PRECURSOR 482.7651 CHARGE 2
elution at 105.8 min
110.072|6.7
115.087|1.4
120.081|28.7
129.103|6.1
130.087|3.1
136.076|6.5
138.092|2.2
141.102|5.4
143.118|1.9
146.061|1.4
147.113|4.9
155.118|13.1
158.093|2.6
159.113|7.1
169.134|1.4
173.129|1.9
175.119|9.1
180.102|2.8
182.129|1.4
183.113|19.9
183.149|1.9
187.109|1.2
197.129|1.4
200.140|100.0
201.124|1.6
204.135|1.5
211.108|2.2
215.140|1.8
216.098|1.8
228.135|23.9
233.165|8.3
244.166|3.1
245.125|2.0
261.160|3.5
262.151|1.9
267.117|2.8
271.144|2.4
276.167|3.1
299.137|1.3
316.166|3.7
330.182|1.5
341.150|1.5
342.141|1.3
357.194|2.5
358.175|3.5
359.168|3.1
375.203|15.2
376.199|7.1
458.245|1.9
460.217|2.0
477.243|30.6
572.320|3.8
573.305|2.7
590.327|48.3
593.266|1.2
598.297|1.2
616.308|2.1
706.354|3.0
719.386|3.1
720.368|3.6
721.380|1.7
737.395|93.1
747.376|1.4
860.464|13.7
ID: NLFLTNSR
Chance of being right: 99%
Lower-ranked matches: none in contention
Monoisotopic mass: 963.5138 Da
Mass error: +1.9 ppm
Matched intensity: 73%
Bonds covered: 5 of 7
From protein: Chromatin-remodeling ATPase INO80 (INO80, Q9ULG1)
Measured neutral mass: 963.516 Da
Peak assignments: 120.081 is imm(F) | 158.093 is y1-NH3 | 175.119 is y1 | 197.129 is LT-H2O internal | 200.140 is a2 | 211.108 is b2-NH3 | 215.140 is LT internal | 216.098 is TN internal | 228.135 is b2 | 233.165 is LF-CO internal | 245.125 is y2-NH3 | 261.160 is LF internal | 262.151 is y2 | 357.194 is b3-H2O | 358.175 is b3-NH3 | 359.168 is y3-NH3 | 375.203 is b3 | 460.217 is y4-NH3 | 477.243 is y4 | 572.320 is y5-H2O | 573.305 is y5-NH3 | 590.327 is y5 | 719.386 is y6-H2O | 720.368 is y6-NH3 | 737.395 is y6

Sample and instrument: The sample was taken from Homo sapiens. The sample: strain: HEK293T; material: cells; method: Q Exactive, data-dependent MS/MS. Cleavage enzyme: trypsin. Tandem mass spectra were obtained by HCD.